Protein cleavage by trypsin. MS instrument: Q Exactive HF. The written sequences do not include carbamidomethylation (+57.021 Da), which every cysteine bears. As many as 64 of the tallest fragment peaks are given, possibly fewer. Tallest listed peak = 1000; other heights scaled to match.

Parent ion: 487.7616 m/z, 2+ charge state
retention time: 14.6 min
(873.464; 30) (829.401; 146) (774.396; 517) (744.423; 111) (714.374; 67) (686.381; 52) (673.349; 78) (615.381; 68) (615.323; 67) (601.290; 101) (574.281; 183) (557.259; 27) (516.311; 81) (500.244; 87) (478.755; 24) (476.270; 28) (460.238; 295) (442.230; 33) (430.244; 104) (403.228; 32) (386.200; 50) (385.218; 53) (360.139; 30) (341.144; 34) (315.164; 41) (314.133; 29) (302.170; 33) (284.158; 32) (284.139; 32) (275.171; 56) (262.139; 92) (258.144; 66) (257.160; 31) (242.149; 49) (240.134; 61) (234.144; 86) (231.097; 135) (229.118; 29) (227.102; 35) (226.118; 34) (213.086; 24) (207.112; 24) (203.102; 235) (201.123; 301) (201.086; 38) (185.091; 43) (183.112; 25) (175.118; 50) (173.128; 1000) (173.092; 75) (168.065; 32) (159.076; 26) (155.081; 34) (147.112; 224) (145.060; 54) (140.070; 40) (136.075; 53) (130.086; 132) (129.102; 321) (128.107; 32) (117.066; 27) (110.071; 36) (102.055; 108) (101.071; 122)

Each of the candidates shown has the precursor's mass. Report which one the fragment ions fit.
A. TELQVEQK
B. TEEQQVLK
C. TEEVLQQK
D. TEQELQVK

TEEVLQQK, labeled C. For the b and y ions, the match counts are 5 for A, 6 for B, 9 for C and 5 for D.

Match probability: 99%
Marked peaks: {"101.07": "imm Q", "102.06": "imm E", "129.10": "y1-H2O", "130.09": "y1-NH3", "147.11": "y1", "203.10": "a2", "213.09": "b2-H2O", "231.10": "b2", "257.16": "y2-H2O", "258.14": "y2-NH3", "275.17": "y2", "360.14": "b3", "385.22": "y3-H2O", "386.20": "y3-NH3", "403.23": "y3", "478.76": "precursor-H2O 2+", "516.31": "y4", "615.38": "y5", "744.42": "y6", "873.46": "y7"}